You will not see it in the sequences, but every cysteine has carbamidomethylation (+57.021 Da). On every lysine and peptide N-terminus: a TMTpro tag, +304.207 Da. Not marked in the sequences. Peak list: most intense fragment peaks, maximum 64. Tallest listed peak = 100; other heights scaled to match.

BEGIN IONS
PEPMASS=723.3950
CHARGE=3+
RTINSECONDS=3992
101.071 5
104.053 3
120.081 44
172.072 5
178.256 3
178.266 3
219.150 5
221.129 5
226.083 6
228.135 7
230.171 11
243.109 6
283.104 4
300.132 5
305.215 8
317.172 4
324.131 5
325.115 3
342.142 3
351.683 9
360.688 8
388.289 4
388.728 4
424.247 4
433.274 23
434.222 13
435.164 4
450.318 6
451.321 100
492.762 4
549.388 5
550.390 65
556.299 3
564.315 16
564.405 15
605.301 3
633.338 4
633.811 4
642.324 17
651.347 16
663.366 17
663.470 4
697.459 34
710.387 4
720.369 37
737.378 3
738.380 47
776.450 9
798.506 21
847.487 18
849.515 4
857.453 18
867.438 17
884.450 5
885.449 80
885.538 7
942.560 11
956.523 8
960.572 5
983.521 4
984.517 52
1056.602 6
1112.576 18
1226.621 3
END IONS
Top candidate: QMSSFVQNGSTFVK, probability 99%
Mods: only the fixed ones
Chemical formula: C84[13C]14H156N20[15N]4O28S
Theoretical neutral mass: 2167.1593 Da
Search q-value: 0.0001
Source protein: Glycogen debranching enzyme (Agl, F8VPN4)
Order not shown by the fragments: none
Explained peaks: immonium Q at 101.071; immonium M at 104.053; immonium F at 120.081; int. NG at 172.072; int. VQ at 228.135; int. QN at 243.109; int. QNG at 300.132; tag ion at 305.215; b1 at 433.274; y1 at 451.321; y2 at 550.390; b2 at 564.315; b3-H2O at 633.338; b3 at 651.347; y3 at 697.459; a4 at 710.387; b4-H2O at 720.369; b4 at 738.380; y4 at 798.506; a5 at 857.453; b5-H2O at 867.438; b5 at 885.449; y5 at 885.538; y6 at 942.560; a6 at 956.523; b6 at 984.517; y7 at 1056.602; b7 at 1112.576; b8 at 1226.621

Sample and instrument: The sample originates from Mus musculus. Experimental condition: material: heart. The sample was digested using trypsin. Instrument = Orbitrap Fusion Lumos; fragmentation = HCD.